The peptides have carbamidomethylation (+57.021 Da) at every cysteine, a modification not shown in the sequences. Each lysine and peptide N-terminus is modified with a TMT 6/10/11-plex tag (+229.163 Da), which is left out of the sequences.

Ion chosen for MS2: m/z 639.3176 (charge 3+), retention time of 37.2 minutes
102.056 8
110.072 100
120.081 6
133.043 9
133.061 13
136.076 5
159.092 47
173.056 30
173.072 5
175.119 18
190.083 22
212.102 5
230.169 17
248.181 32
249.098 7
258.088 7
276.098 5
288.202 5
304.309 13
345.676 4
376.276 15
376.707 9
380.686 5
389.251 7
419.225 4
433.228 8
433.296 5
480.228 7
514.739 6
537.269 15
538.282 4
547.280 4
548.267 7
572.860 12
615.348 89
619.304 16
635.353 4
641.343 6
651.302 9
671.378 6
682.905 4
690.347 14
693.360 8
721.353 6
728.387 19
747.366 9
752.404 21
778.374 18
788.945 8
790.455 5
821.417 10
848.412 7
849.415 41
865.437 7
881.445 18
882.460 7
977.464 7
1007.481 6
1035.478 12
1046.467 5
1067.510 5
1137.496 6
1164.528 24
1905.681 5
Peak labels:
| m/z | ion |
|---|---|
| 102.056 | imm(E) |
| 110.072 | imm(H) |
| 120.081 | imm(F) |
| 133.043 | imm(C(cam)) |
| 159.092 | imm(W) |
| 175.119 | y(1) |
| 230.169 | whole tag |
| 288.202 | y(2) |
| 376.707 | y(6)^2 |
| 389.251 | y(3) |
| 537.269 | b(2) |
| 615.348 | y(5) |
| 651.302 | b(9)^2 |
| 690.347 | y(12)^2 |
| 693.360 | a(4) |
| 721.353 | b(4) |
| 752.404 | y(6) |
| 778.374 | b(5) |
| 821.417 | a(6) |
| 849.415 | b(6) |
| 881.445 | y(7) |
| 1035.478 | b(7) |
| 1067.510 | y(8) |
| 1164.528 | b(8) |
Best match: FCPSGAWEHPETLR, probability 99%
Modifications: only the fixed ones | Formula: C83[13C]4H127N22[15N]O24S | Monoisotopic mass: 1914.9250 Da | Source protein: General transcription factor 3C polypeptide 2 (Gtf3c2, A0A8I6A405) | Position in protein: 515-528 | Organism: Rattus norvegicus | Precursor neutral mass: 1914.931 Da | Order taken from the database: F1-C2, P3-S4, P10-E11

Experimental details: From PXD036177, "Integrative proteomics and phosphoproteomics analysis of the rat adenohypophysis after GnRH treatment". The specimen is from Rattus norvegicus. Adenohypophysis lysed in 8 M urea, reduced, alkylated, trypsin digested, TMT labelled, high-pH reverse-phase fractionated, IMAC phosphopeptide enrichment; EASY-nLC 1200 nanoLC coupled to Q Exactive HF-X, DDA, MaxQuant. Experimental condition: material: adenohypophysis; multiplexed conditions: negative control and GnRH (gonadorelin) treated. enzyme=trypsin. Fragmentation mode: HCD.